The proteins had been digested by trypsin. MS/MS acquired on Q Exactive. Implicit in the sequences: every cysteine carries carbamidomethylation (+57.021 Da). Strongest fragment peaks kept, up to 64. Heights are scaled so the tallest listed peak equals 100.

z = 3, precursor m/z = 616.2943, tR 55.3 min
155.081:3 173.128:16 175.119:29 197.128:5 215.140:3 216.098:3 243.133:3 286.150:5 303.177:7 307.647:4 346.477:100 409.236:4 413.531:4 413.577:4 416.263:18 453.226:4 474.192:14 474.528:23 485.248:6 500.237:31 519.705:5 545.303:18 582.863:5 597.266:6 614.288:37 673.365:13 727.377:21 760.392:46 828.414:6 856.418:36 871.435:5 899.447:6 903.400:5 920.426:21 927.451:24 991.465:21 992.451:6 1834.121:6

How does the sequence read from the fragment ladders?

From precursor m/z 616.2943 and charge 3+, the neutral mass comes to 1845.861 Da.

From the C-terminus, the y series, with water plus one proton (19.018) as its origin:
y1 175.119: +156.101 = R
y2 303.177: +128.058 = Q
y3 416.263: +113.086 = L/I
y4 545.303: +129.040 = E
y5 673.365: +128.062 = Q
y6 760.392: +87.027 = S
y7 920.426: +160.034 = C(+57.02)
y8 991.465: +71.039 = A
MH+ - last y ion: 855.40 = an open gap

b series, reading in from the N-terminus, initial value a proton (1.007):
b(n) 485.248: +484.241 = an open gap
b(n) 614.288: +129.040 = E
b(n) 727.377: +113.089 = L/I
b(n) 856.418: +129.041 = E
b(n) 927.451: +71.033 = A

Result: (484.241 Da)ELEACSQELQR, incomplete where a mass is shown. Each L may be isoleucine.

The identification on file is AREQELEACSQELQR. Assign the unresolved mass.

Gap 484.241 -> AREQ (484.239)
Its calculated mass is 1845.864 Da, and the precursor gives 1845.861.

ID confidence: high, 99%
What each peak is: y1 175.119, y2 303.177, y3 416.263, y4 545.303, y5 673.365, y6 760.392, y7 920.426, y8 991.465, b4 485.248, b5 614.288, b5(2+) 307.647, b6 727.377, b7 856.418, b8 927.451, y2-NH3 286.150, y7-NH3 903.400, b5-NH3 597.266, internal EL-CO 215.140, internal SQ 216.098, internal EL 243.133, internal EQEL 500.237